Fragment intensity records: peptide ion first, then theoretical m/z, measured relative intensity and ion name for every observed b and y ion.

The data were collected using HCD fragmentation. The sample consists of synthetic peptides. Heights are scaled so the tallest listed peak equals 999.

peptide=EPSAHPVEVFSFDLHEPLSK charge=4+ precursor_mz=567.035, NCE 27
147.113 = 50 <y1> | 227.103 = 10 <b2> | 234.145 = 80 <y2> | 355.695 = 40 <y6++> | 412.237 = 140 <y7++>
440.559 = 150 <y11+++> | 444.282 = 170 <y4> | 469.751 = 70 <y8++> | 473.582 = 40 <y12+++> | 543.285 = 250 <y9++>
573.324 = 100 <y5> | 581.970 = 50 <y15+++> | 586.801 = 969 <y10++> | 627.656 = 110 <y16+++> | 651.335 = 170 <y17+++>
660.335 = 999 <y11++> | 680.346 = 360 <y18+++> | 709.869 = 300 <y12++> | 710.383 = 390 <y6> | 774.391 = 110 <y13++>
823.467 = 70 <y7> | 872.451 = 120 <y15++> | 938.494 = 80 <y8> | 1085.563 = 40 <y9> | 1172.595 = 60 <y10>

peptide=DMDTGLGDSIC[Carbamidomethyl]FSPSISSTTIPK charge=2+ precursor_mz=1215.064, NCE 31
147.113 = 100 <y1> | 244.166 = 999 <y2> | 247.075 = 110 <b2> | 357.250 = 90 <y3> | 362.102 = 130 <b3>
458.297 = 90 <y4> | 463.149 = 110 <b4> | 520.171 = 240 <b5> | 633.255 = 280 <b6> | 646.377 = 100 <y6>
690.276 = 110 <b7> | 733.409 = 310 <y7> | 769.400 = 160 <y14++> | 805.303 = 90 <b8> | 846.493 = 70 <y8>
892.335 = 100 <b9> | 933.525 = 30 <y9> | 1005.419 = 40 <b10> | 1030.578 = 659 <y10> | 1117.610 = 400 <y11>
1165.450 = 30 <b11> | 1264.678 = 210 <y12> | 1312.518 = 20 <b12> | 1424.709 = 450 <y13> | 1537.793 = 100 <y14>
1624.825 = 130 <y15> | 1739.852 = 50 <y16> | 1796.874 = 160 <y17>

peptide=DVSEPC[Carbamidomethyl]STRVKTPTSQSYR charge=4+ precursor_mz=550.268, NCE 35
175.119 = 180 <y1> | 215.103 = 230 <b2> | 302.135 = 30 <b3> | 338.182 = 20 <y2> | 419.706 = 240 <y7++>
425.214 = 40 <y3> | 470.230 = 60 <y8++> | 520.256 = 10 <b14+++> | 553.273 = 40 <y4> | 589.965 = 999 <y15+++>
620.963 = 20 <b17+++> | 640.305 = 120 <y5> | 661.862 = 10 <y11++> | 661.990 = 40 <y17+++> | 712.386 = 40 <y12++>
741.353 = 80 <y6> | 755.902 = 170 <y13++> | 835.918 = 230 <y14++> | 838.405 = 210 <y7> | 884.444 = 619 <y15++>
939.453 = 40 <y8>

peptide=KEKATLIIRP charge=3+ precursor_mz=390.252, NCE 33
116.071 = 60 <y1> | 193.132 = 10 <y3++> | 249.674 = 30 <y4++> | 258.145 = 50 <b2> | 272.172 = 150 <y2>
336.208 = 10 <b6++> | 385.256 = 999 <y3> | 456.305 = 10 <y8++> | 457.277 = 30 <b4> | 498.340 = 909 <y4>
558.325 = 50 <b5> | 611.424 = 210 <y5> | 671.409 = 70 <b6> | 712.472 = 50 <y6> | 783.509 = 60 <y7>
784.493 = 30 <b7>

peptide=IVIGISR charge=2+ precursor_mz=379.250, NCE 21
213.160 = 350 <b2> | 262.151 = 20 <y2> | 273.174 = 60 <y5++> | 326.244 = 20 <b3> | 375.235 = 20 <y3>
432.257 = 240 <y4> | 545.341 = 999 <y5> | 644.409 = 110 <y6>

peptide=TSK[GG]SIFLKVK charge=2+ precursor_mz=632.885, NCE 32
147.113 = 519 <y1> | 189.087 = 100 <b2> | 246.181 = 430 <y2> | 374.276 = 360 <y3> | 431.225 = 230 <b3>
487.360 = 210 <y4> | 538.845 = 519 <y8++> | 582.361 = 310 <y9++> | 631.341 = 120 <b5> | 634.429 = 430 <y5>
747.513 = 250 <y6> | 778.409 = 120 <b6> | 834.545 = 999 <y7> | 891.493 = 180 <b7> | 1076.683 = 230 <y8>
1118.657 = 100 <b9>

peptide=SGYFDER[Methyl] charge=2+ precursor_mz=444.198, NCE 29
145.061 = 140 <b2> | 189.135 = 180 <y1> | 290.640 = 30 <y4++> | 308.124 = 120 <b3> | 318.177 = 869 <y2>
372.172 = 60 <y5++> | 433.204 = 490 <y3> | 580.273 = 999 <y4> | 743.336 = 240 <y5> | 800.357 = 170 <y6>